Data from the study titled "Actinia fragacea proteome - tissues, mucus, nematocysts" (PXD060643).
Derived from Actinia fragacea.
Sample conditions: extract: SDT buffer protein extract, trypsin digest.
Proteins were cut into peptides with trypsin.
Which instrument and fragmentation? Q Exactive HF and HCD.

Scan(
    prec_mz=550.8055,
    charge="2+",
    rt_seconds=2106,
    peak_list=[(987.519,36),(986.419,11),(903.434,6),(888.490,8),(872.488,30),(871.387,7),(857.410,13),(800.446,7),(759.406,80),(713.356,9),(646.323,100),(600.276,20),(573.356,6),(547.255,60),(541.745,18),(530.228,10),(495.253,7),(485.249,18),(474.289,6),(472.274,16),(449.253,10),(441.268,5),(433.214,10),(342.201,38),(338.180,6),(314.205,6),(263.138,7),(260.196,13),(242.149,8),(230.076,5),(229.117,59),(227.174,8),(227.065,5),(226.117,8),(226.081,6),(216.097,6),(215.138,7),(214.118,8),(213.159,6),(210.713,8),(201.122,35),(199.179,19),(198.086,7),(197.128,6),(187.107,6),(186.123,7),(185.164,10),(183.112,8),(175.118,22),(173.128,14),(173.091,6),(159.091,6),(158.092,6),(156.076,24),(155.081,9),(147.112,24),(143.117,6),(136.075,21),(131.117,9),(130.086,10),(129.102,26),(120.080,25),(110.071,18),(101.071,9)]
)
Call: IDILVNNSGR, 0.99
Modified residues: none
Elemental formula: C46H81N15O16
Theoretical neutral mass: 1099.5986 Da
Precursor mass error: -1.9 ppm
Explained intensity: 54%
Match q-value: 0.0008
Neutral mass: 1099.596 Da
Stretches of unproven order: N7-G9
Identified fragments: 175.118 y1, 433.214 y4, 547.255 y5, 646.323 y6, 759.406 y7, 872.488 y8, 987.519 y9, 229.117 b2, 342.201 b3, 158.092 y1-17, 530.228 y5-17, 201.122 a2, 314.205 a3, 185.164 internal LV-28, 186.123 internal VN-28, 199.179 internal IL-28, 213.159 internal LV, 214.118 internal VN, 227.174 internal IL, 441.268 internal DILV